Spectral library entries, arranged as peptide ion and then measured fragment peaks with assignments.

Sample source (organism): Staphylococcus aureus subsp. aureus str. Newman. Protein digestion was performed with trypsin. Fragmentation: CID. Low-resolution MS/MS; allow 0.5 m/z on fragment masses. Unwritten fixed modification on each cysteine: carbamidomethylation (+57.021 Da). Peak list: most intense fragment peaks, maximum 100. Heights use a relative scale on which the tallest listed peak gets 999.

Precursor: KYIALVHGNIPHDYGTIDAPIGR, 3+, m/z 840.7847
389.39	76	?
405.39	70	b3+
442.40	129	y4+
476.67	110	?
513.36	850	y5+
514.38	161	y5+ iso1
523.18	78	?
589.51	146	y11++ or b5+
628.40	213	y6+
658.23	202	?
663.11	100	?
672.58	116	b12++
675.46	117	?
688.44	336	b6+
689.43	117	b6+ iso1
697.59	224	?
705.70	115	?
706.58	999	y13++
717.42	77	?
730.17	361	b13++
741.55	180	y7+
742.94	71	?
743.85	152	?
768.51	90	?
771.45	78	?
772.40	76	?
782.73	111	?
783.80	92	?
788.81	71	?
797.47	76	?
798.44	689	y22+++
802.77	105	?
809.24	79	?
810.26	69	?
811.77	339	b14++
813.81	124	?
814.73	115	?
818.33	125	?
819.26	201	?
820.23	70	?
822.77	181	?
823.53	114	?
824.28	118	?
825.54	230	b7+
826.61	174	?
829.03	78	?
829.70	106	?
831.77	256	?
832.59	110	?
848.88	145	?
881.65	165	?
899.60	577	y9+
900.55	125	y9+ iso1
908.27	147	?
909.12	100	?
915.77	96	?
917.20	950	y17++
918.08	261	?
920.79	110	?
938.31	95	?
947.09	98	b17++
948.16	101	?
966.78	743	y18++
967.69	116	?
981.61	73	?
994.39	250	?
995.47	73	?
996.27	280	?
1004.87	986	b18++
1005.72	168	?
1023.34	323	y19++
1024.20	70	?
1027.50	75	?
1030.71	204	?
1031.69	181	?
1032.74	84	?
1040.43	165	?
1058.94	563	y20++
1059.76	97	?
1062.62	476	y10+
1063.72	207	y10+ iso1
1107.20	142	?
1109.68	662	b10+
1110.78	313	b10+ iso1
1111.80	73	?
1115.39	363	y21++
1126.59	70	?
1127.28	169	?
1139.39	78	?
1146.19	115	?
1158.75	69	?
1177.55	295	y11+
1178.60	155	y11+ iso1
1183.65	77	?
1197.04	259	?
1197.83	107	?
1374.85	72	?
1411.82	259	y13+
1412.87	241	y13+ iso1
1413.69	76	?
P(correct): 0.99

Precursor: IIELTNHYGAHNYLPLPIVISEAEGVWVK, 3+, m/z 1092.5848
625.66	69	?
642.55	51	?
682.68	227	b12++
714.30	73	?
750.48	254	?
764.10	791	b13++
765.04	116	?
786.53	51	?
788.64	102	y7+
789.49	56	y7+ iso1
797.93	66	?
803.22	46	?
806.66	157	?
811.68	55	?
812.87	90	?
819.15	138	y15++
820.75	999	b14++
821.56	231	?
854.96	56	?
869.21	289	b15++
870.06	73	?
874.90	47	?
876.03	73	?
911.90	89	?
917.28	177	?
918.47	67	?
925.84	728	b16++
926.71	138	?
967.78	173	?
970.79	68	?
972.36	57	?
1004.74	183	?
1005.68	78	?
1009.67	78	?
1017.31	76	?
1022.41	49	?
1025.30	76	?
1026.92	48	?
1031.09	161	?
1031.78	90	?
1038.60	46	?
1057.89	119	?
1062.62	75	?
1063.84	49	?
1066.44	79	?
1067.13	145	?
1074.33	48	?
1075.49	142	?
1078.73	56	?
1080.45	175	b19++
1081.30	61	?
1112.75	61	b10+
1117.68	187	y10+
1118.81	124	y10+ iso1
1129.05	52	?
1137.34	145	?
1180.36	63	b21++
1181.32	51	?
1199.58	48	?
1200.28	88	?
1216.75	154	y11+
1217.89	112	y11+ iso1
1218.91	70	?
1236.48	47	?
1245.14	64	?
1250.82	62	?
1273.60	66	?
1280.91	54	?
1294.06	135	?
1297.25	88	?
1298.24	54	?
1331.89	67	?
1337.64	60	?
1343.13	56	?
1345.09	145	b24++ or y24-H2O++
1346.40	93	?
1373.48	110	b25++
1388.33	54	?
1396.64	74	?
1423.53	360	?
1426.83	624	y13+
1427.95	535	y13+ iso1
1429.04	169	?
1448.33	48	?
1509.65	63	?
1516.61	85	?
1525.81	76	?
1526.70	88	b13+
1527.87	46	b13+ iso1
1540.03	66	y14+
1566.86	53	?
1637.02	543	y15+
1637.98	583	y15+ iso1
1639.04	267	?
1640.01	314	b14+
1640.99	226	b14+ iso1
1642.04	75	?
1750.21	73	y16+
1849.96	92	b16+
1850.95	66	b16+ iso1
P(correct): 0.99

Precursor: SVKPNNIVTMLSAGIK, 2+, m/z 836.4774
296.15	24	?
297.23	16	?
310.22	24	?
317.30	19	y3+
381.20	38	?
409.20	64	?
410.37	18	?
475.31	47	y5+
567.41	39	?
588.42	31	y6+
620.38	18	?
632.36	157	?
633.35	58	?
640.21	23	?
644.16	16	?
644.98	30	?
666.48	21	?
679.48	123	y13++
680.34	19	?
681.75	37	?
682.42	22	?
689.74	24	?
690.50	31	?
698.25	79	?
698.92	19	?
707.70	23	?
708.42	51	?
714.24	16	?
715.32	16	?
718.58	19	?
719.41	29	y7+
720.42	18	?
721.53	30	?
723.76	18	?
727.36	16	?
734.64	41	?
735.71	60	?
736.43	42	b7-NH3+
741.10	23	?
743.68	612	y14++
744.86	423	?
753.47	48	b7+
754.61	25	b7+ iso1
756.49	16	?
763.42	24	?
764.59	19	?
770.68	22	?
773.48	23	?
774.58	25	?
779.94	82	?
782.86	32	?
805.75	22	?
809.75	43	?
810.68	32	?
814.83	28	?
815.63	22	?
818.43	48	?
819.39	79	?
820.46	111	y8+
821.57	57	y8+ iso1
823.96	34	?
827.80	98	precursor-H2O++
828.61	18	?
873.72	39	?
919.53	196	y9+
920.56	81	y9+ iso1
926.50	18	?
953.68	20	b9+
954.56	16	b9+ iso1
970.39	24	?
979.83	37	?
1017.64	17	?
1018.61	20	?
1019.60	19	?
1032.72	72	y10+
1033.63	18	y10+ iso1
1052.69	25	?
1059.47	30	?
1113.36	17	?
1132.70	17	?
1146.74	59	y11+
1147.57	30	y11+ iso1
1167.68	22	?
1197.73	23	b11+
1260.84	54	y12+
1262.57	203	?
1263.65	535	?
1264.64	208	?
1265.76	29	?
1339.90	24	y13-H2O+
1340.76	36	y13-NH3+
1341.77	25	y13-NH3+ iso1
1357.80	999	y13+
1358.78	471	y13+ iso1
1359.66	57	?
1361.67	23	?
1362.77	40	?
1363.65	22	?
1525.90	28	b15+
1527.03	30	b15+ iso1
P(correct): 0.99